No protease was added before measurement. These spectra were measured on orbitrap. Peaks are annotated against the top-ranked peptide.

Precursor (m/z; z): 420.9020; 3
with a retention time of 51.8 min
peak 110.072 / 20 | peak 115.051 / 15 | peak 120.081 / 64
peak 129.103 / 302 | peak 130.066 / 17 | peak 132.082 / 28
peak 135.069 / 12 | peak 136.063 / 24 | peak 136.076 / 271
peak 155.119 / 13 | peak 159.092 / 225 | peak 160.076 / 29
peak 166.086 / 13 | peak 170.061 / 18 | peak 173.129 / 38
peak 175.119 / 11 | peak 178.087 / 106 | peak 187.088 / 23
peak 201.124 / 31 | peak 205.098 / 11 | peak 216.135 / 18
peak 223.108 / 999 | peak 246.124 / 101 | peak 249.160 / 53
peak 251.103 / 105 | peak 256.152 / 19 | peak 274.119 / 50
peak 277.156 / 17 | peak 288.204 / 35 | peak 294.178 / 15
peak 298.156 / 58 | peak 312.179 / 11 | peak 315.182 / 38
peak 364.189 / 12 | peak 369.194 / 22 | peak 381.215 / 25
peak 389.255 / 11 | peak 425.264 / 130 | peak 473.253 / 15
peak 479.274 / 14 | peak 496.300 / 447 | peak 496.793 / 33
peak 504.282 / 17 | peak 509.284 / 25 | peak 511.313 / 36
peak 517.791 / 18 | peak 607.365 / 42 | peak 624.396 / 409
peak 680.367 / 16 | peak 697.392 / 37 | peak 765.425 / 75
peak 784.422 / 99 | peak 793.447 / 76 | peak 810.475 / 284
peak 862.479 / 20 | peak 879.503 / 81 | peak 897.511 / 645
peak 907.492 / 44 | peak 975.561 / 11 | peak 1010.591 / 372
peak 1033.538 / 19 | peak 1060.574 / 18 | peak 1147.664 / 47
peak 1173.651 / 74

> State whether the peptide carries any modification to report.
No, none to report.

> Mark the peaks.
y2 +RL = 288.204; y3 +H = 425.264; y4 +A = 496.300; y5 +K = 624.396; y6 +W = 810.475; y7 +S = 897.511; y8 +L = 1010.591; y9 +Y = 1173.651; b2 +SY = 251.103; b3 +L = 364.189; y4-NH3 = 479.274; y5-NH3 = 607.365; y6-NH3 = 793.447; y7-H2O = 879.503; y8-H2O^2+ = 496.793; a2 = 223.108; LS-CO internal = 173.129; LS internal = 201.124; SW-CO internal = 246.124; YL-CO internal = 249.160; SW internal = 274.119; YL internal = 277.156; WK internal = 315.182; SWKA internal = 473.253; imm. H = 110.072; imm. Y = 136.076; imm. W = 159.092

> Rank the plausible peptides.
  SYLSWKAHRL (prob. 99%)

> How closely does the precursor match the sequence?
Error in ppm: +5.3 (calculated m/z 420.8998).